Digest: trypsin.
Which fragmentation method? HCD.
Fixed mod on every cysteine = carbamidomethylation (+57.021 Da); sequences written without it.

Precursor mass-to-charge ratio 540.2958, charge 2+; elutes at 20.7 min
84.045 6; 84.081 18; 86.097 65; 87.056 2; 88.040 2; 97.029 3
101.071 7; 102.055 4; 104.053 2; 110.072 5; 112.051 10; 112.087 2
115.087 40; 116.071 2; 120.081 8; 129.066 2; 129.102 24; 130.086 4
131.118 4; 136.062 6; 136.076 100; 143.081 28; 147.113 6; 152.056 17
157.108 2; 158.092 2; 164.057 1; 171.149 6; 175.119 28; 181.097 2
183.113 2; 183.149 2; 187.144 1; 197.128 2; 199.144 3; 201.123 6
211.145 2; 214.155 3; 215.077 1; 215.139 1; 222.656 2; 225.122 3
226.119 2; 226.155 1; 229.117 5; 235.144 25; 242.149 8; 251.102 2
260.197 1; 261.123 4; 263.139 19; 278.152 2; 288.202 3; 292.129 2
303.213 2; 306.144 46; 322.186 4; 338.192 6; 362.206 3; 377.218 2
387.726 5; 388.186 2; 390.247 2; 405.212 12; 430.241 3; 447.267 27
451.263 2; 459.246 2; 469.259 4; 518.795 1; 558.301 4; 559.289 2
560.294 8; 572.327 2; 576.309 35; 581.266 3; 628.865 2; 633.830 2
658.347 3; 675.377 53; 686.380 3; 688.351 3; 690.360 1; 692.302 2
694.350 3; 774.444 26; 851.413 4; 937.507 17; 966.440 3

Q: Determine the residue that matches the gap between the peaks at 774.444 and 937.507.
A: The gap amounts to 163.063; the matching residue is tyrosine (Y) at residue mass 163.063.

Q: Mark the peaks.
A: 175.119 y1; 303.213 y2; 390.247 y3; 447.267 y4; 576.309 y5; 675.377 y6; 338.192 y6^2+; 774.444 y7; 387.726 y7^2+; 937.507 y8; 469.259 y8^2+; 143.081 b1; 306.144 b2; 405.212 b3; 157.108 y1-H2O; 158.092 y1-NH3; 430.241 y4-NH3; 558.301 y5-H2O; 658.347 y6-NH3; 115.087 a1; 278.152 a2; 377.218 a3; 171.149 int. VV-CO; 199.144 int. VV; 201.123 int. VE-CO; 229.117 int. VE; 235.144 int. YV-CO; 263.139 int. YV; 362.206 int. YVV; 84.045 imm E-H2O; 84.081 imm K-NH3; 102.055 imm E; 112.087 imm R-NH3; 136.076 imm Y

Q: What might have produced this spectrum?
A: [Carbamyl]-VYVVEGSKR, probability 0.99

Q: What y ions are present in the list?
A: y1, y2, y3, y4, y5, y6, y7 and y8.